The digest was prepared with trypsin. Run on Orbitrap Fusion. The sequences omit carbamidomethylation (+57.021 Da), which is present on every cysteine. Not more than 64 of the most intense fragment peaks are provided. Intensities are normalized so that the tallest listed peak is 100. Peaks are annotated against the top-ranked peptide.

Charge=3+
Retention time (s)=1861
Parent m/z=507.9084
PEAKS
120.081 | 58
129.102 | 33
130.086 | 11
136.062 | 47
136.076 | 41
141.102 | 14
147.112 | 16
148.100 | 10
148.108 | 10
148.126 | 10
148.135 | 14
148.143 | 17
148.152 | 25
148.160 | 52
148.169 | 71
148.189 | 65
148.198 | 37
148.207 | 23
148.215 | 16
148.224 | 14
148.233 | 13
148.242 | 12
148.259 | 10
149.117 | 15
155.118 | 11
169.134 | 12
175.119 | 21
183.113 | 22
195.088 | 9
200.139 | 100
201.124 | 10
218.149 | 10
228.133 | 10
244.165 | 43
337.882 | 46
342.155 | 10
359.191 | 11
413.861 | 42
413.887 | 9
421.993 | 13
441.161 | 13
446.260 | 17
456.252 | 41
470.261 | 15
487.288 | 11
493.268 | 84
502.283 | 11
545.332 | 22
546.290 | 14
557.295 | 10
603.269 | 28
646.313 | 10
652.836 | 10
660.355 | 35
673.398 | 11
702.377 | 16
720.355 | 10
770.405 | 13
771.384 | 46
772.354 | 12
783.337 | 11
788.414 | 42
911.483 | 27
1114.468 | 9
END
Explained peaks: [(120.081, "Imm-F"), (129.102, "y1-H2O+"), (130.086, "y1-NH3+"), (136.076, "Imm-Y"), (147.112, "y1+"), (195.088, "b2+"), (244.165, "y2+"), (342.155, "b3+"), (470.261, "y4+"), (557.295, "y5+"), (603.269, "b6+"), (720.355, "y6+")]
Rank 1: HGFFGGAQYSPEPK
Reliability: 99%
Modifications: none
Calculated monoisotopic mass: 1520.7048 Da
Error: -1.0 ppm
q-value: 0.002
Precursor neutral mass: 1520.703 Da
Residues whose order the peaks leave open: H1-G2, F4-G6, A7-Q8, P11-E12